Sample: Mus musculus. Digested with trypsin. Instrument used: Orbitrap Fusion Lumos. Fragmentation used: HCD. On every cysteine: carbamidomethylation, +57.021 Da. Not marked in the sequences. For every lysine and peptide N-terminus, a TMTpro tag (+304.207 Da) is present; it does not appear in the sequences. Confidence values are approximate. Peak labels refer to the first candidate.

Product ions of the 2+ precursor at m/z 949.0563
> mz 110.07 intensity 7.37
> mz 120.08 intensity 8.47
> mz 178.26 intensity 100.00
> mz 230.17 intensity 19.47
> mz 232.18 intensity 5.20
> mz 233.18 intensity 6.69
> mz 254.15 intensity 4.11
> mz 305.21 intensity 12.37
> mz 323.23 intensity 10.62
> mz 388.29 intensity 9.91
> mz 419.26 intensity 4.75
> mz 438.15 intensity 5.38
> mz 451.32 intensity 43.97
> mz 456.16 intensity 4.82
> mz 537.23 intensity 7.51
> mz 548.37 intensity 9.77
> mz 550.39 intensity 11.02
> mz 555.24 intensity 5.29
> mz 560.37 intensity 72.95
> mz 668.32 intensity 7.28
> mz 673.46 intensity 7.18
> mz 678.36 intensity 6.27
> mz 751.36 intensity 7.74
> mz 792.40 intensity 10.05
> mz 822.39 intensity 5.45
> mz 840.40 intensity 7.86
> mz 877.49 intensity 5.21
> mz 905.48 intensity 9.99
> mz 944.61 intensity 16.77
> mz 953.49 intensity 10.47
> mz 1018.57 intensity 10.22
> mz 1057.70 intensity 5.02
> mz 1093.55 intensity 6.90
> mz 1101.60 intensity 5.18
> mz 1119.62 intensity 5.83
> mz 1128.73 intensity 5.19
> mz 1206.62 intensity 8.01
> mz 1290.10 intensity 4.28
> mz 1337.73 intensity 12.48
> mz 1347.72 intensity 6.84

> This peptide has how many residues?
The peptide has 11 residues.

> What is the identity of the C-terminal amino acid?
It is lysine (K).

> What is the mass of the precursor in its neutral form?
1896.098 Da, obtained as 2 × (m/z − 1.00728).

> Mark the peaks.
y1 +K	451.32
y2 +V	550.39
b1 +N	419.26
b3 +QM	678.36
b4 +N	792.40
b5 +L	905.48
b6 +L	1018.57
b7 +T	1119.62
b9 +LD	1347.72
b7-H2O	1101.60
a5	877.49
whole tag	305.21

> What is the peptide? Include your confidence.
1) NQMNLLTLDVK (99%)

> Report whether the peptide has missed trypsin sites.
Zero missed sites.

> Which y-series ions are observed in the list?
y1 and y2.